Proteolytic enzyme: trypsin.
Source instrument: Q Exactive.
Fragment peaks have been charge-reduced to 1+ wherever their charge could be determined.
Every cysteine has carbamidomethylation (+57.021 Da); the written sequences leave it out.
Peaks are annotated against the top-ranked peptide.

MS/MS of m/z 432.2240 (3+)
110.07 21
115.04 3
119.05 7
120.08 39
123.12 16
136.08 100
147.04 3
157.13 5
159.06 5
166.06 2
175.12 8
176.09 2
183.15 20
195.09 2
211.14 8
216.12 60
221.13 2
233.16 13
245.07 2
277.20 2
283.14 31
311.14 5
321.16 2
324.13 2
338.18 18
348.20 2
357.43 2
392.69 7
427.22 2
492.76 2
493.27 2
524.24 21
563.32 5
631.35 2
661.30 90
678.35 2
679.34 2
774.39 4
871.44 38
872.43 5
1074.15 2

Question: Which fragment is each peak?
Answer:
175.12 → y1 +R
338.18 → y2 +Y
524.24 → y4 +GE
661.30 → y5 +H
774.39 → y6 +I
871.44 → y7 +P
492.76 → y8(2+) +I
311.14 → b2 +YF
321.16 → y2-NH3
427.22 → y7-H2O(2+)
283.14 → a2
183.15 → int. IP-CO
195.09 → int. HG
211.14 → int. IP
324.13 → int. HGE
348.20 → int. PIH
110.07 → Imm-H
120.08 → Imm-F
136.08 → Imm-Y

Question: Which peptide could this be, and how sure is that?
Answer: YFIPIHGEYR
Conf.: near certain, 99%

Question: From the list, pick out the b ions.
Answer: b2.

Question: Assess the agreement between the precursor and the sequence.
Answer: That is an error of -0.3 ppm, since the calculated m/z is 432.2241.

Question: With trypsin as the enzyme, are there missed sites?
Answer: No, none.